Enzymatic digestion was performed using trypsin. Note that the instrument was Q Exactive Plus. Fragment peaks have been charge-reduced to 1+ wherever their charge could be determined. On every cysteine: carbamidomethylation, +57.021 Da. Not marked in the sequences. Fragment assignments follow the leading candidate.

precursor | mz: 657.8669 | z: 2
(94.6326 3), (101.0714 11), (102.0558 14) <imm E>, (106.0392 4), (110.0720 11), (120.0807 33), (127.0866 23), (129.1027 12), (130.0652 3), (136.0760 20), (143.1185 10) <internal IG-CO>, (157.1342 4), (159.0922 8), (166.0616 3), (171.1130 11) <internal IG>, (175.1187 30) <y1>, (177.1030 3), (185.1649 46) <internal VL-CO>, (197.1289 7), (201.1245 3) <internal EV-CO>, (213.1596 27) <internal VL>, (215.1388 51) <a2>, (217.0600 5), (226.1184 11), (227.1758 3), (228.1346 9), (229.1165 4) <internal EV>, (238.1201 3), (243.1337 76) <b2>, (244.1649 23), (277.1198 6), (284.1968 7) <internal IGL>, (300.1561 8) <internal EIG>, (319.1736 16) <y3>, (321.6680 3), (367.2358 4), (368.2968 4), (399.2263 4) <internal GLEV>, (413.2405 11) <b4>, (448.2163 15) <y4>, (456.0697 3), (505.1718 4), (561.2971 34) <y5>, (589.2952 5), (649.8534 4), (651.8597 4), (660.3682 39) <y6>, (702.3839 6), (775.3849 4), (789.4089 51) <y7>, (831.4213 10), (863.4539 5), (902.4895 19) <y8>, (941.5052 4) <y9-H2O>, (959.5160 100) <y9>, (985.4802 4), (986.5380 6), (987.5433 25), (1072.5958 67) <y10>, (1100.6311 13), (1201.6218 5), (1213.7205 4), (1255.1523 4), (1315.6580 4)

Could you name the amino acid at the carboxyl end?
Arginine [R].

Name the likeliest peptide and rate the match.
LEIGLEVLESGR
Est. probability: 99%

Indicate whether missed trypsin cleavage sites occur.
No.